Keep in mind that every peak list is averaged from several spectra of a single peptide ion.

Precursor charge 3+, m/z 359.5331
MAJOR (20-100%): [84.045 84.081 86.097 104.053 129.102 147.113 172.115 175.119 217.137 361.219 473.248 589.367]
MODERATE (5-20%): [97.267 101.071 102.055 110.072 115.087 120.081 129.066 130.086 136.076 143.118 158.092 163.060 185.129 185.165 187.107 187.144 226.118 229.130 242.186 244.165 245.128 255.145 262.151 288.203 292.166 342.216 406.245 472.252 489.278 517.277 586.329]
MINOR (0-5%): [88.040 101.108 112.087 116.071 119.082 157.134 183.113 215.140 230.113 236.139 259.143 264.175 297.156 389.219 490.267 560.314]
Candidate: KYPQAQVSR (99%)
Calculated mass: 1075.5774 Da; Matched intensity: 36%; Source protein: UDP-N-acetyl-D-mannosaminuronic acid transferase (wecG, P27836); Protein positions: 82-90; Species: Escherichia coli; Residues whose order the peaks leave open: K1-Y2
Fragment ions: [(84.045, "immonium Q-NH3"), (84.081, "immonium K-NH3"), (101.071, "immonium Q"), (101.108, "a(1)"), (112.087, "immonium R-NH3"), (136.076, "immonium Y"), (158.092, "y(1)-NH3"), (175.119, "y(1)"), (236.139, "y(4)-H2O 2+"), (259.143, "b(4) 2+"), (262.151, "y(2)"), (292.166, "b(2)"), (297.156, "int. PQA"), (361.219, "y(3)"), (389.219, "b(3)"), (472.252, "y(4)-NH3"), (489.278, "y(4)"), (517.277, "b(4)"), (560.314, "y(5)")]

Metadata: The sample comes from Escherichia coli. Fragmentation method: HCD.